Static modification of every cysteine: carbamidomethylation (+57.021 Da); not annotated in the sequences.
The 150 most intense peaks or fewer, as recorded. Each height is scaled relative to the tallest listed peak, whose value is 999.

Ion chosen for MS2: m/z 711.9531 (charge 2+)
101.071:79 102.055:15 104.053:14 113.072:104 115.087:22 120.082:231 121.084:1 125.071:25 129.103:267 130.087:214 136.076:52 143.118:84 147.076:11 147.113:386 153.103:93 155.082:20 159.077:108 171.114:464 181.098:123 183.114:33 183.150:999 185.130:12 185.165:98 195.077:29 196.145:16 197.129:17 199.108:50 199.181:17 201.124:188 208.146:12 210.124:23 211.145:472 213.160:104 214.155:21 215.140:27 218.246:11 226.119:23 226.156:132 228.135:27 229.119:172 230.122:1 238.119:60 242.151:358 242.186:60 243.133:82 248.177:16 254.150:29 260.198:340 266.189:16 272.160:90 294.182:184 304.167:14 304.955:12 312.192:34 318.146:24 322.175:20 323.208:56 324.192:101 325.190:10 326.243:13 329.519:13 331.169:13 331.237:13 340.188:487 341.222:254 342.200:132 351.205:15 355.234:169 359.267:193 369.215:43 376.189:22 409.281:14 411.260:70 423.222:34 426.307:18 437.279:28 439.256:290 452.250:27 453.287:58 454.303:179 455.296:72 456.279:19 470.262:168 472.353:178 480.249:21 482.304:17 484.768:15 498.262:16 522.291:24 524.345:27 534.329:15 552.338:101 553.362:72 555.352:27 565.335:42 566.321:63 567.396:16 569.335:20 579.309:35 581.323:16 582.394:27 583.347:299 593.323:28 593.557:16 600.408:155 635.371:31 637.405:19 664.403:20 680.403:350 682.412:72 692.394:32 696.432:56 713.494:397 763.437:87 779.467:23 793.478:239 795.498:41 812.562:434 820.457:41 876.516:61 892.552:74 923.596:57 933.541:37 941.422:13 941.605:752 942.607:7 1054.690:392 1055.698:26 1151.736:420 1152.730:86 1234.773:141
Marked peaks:
941.605 y8
340.188 internal-PLE
171.114 b2
812.562 y7
1151.736 y10
1054.690 y9
147.113 y1
680.403 internal-PLEVLQ
260.198 y2
439.256 internal-PLEV
129.103 y1-18
341.222 a4
130.087 y1-17
359.267 y3
294.182 internal-TPL-18
454.303 a5
472.353 y4
355.234 internal-LQI
470.262 internal-EVLQ
600.408 y5
1234.773 y11-18
342.200 internal-LEV
324.192 internal-LEV-18
552.338 internal-PLEVL
153.103 b2-18
272.160 b3
1152.730 y10 13C
143.118 a2
101.071 Imm-Q
242.186 y2-18
923.596 y8-18
369.215 b4
933.541 b9-18
312.192 internal-TPL
692.394 b7-18
254.150 b3-18
1055.698 y9 13C
322.175 internal-PLE-18
482.304 b5
102.055 Imm-E
351.205 b4-18
326.243 internal-IVL
942.607 y8 13C
Candidate sequences: {"LGTPLEVLQIVLK": "99%"}
Precursor error: +4.1 ppm; Share of listed intensity explained: 55%; Bond coverage: 10 of 12; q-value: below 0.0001; From protein: Ferritin (ftnA, A0A0B7GY71); Location: 80-92; Precursor neutral mass: 1421.892 Da

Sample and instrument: Conditions of this sample: material: cell pellet. Digestion enzyme: trypsin. Mass spectrometer used: Q Exactive.